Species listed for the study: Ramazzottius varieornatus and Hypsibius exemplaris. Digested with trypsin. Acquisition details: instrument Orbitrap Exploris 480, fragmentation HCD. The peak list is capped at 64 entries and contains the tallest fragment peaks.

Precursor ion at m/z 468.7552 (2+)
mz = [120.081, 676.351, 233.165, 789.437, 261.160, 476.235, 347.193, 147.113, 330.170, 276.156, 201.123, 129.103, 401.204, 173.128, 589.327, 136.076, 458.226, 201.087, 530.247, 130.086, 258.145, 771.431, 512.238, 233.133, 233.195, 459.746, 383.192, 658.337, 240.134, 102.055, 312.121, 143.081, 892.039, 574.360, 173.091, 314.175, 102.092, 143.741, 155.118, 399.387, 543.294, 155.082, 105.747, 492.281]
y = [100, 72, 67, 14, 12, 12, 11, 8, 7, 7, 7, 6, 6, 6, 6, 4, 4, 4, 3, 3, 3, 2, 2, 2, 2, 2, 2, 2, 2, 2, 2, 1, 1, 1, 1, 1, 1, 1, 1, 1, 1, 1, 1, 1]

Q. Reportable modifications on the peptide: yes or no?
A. No, none.

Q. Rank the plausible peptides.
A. FLSIEAEK (99%)

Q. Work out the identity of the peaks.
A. 120.081 imm(F); 676.351 y6; 233.165 a2; 789.437 y7; 261.160 b2; 476.235 y4; 347.193 y3; 147.113 y1; 330.170 y3-NH3; 276.156 y2; 201.123 internal LS; 129.103 y1-H2O; 401.204 internal SIEA; 173.128 internal LS-CO; 458.226 y4-H2O; 201.087 internal EA; 130.086 y1-NH3; 258.145 y2-H2O; 771.431 y7-H2O; 459.746 precursor-H2O++; 658.337 y6-H2O; 102.055 imm(E); 173.091 internal EA-CO

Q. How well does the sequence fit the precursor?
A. The computed m/z is 468.7555; the error is therefore -0.6 ppm.

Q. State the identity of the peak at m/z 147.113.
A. m/z 147.113 is identified as y1, representing the last residue (K), charge 1+.

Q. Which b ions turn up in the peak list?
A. b2.

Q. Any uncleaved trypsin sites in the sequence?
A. It has none.